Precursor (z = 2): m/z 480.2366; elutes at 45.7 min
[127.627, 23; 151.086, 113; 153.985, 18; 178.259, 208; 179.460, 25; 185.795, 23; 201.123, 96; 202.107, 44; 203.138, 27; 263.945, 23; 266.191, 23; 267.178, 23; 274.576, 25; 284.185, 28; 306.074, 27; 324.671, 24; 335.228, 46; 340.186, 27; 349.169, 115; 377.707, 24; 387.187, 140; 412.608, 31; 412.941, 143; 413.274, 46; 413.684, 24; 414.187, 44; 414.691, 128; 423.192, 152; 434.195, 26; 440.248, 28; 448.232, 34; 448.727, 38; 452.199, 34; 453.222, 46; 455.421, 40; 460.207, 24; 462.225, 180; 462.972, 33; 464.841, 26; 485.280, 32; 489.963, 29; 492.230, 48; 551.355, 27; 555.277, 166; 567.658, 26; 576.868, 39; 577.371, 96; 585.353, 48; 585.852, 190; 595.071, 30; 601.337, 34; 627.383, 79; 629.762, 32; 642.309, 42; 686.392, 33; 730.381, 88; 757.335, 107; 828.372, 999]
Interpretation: LPEQSSDAL (near certain)
Modifications: none; Molecular formula: C40H66N10O17; Calculated mass: 958.4607 Da; Explained intensity: 36%; Cleavages seen: 6 of 8; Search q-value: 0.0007; Protein match: Tumor necrosis factor ligand superfamily member 13 (TNFSF13, O75888); Residues: 83-91; Organism: Homo sapiens; Observed mass: 958.459 Da; Order not shown by the fragments: L1-E3
Fragment assignments: 203.138 -> y_2+, 340.186 -> b_3+, 387.187 -> y_4-H2O+, 492.230 -> y_5+, 555.277 -> b_5+, 642.309 -> b_6+, 757.335 -> b_7+, 828.372 -> b_8+

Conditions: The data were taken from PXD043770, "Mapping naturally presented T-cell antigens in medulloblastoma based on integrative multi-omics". Sample from Homo sapiens. Tissue lysed in CHAPS buffer; HLA-I (W6/32) and HLA-II (Tü39/L243) immunoaffinity purification, TFA elution, ultrafiltration; some ZipTip C18 desalted, others direct injection; label-free DDA on Orbitrap Fusion Lumos. Conditions of this sample: material: brain tumor tissue; clinical group: medulloblastoma; extract: HLA class I immunoprecipitation (W6/32). Enzyme: none (no digestion step). The spectra come from Orbitrap Fusion Lumos, and fragmentation was by CID.